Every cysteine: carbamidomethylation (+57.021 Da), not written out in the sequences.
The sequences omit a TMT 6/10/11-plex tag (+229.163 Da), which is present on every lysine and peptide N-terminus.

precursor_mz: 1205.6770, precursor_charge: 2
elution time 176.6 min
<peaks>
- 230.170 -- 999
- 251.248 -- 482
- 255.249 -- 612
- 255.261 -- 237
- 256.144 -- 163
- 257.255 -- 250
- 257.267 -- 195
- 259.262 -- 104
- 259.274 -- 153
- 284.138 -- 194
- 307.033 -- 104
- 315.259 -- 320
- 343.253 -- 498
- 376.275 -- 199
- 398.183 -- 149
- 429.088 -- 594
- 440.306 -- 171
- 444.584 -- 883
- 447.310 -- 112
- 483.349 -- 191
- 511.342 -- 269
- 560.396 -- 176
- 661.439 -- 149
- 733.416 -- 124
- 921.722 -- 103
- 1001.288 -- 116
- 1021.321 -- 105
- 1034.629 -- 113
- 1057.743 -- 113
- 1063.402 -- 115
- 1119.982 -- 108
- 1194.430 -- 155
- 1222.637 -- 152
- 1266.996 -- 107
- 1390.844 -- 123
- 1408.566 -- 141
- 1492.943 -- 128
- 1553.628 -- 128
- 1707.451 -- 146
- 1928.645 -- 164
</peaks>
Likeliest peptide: LPAPWNQADGDELLTLAK - 90%
Mods: only the fixed ones
Calculated monoisotopic mass: 2409.3310 Da
Precursor error: +3.5 ppm
Matched intensity: 36%
Peak identities: 230.170 (whole tag), 315.259 (a1), 343.253 (b1), 376.275 (y1), 398.183 (internal-PWN), 440.306 (b2), 447.310 (y2), 483.349 (a3), 511.342 (b3), 560.396 (y3), 661.439 (y4), 1222.637 (b9)

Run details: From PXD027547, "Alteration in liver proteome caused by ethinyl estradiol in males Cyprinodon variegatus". Species sampled: Cyprinodon variegatus. Experimental condition: run type: fraction series; material: liver; sex: male; TMT mix: 5 ethinyl estradiol 100 ng/L pools and 5 solvent control (DMSO) pools; time: 7 days exposure. Enzymatic digestion was performed using trypsin. Acquisition instrument: LTQ Orbitrap Elite.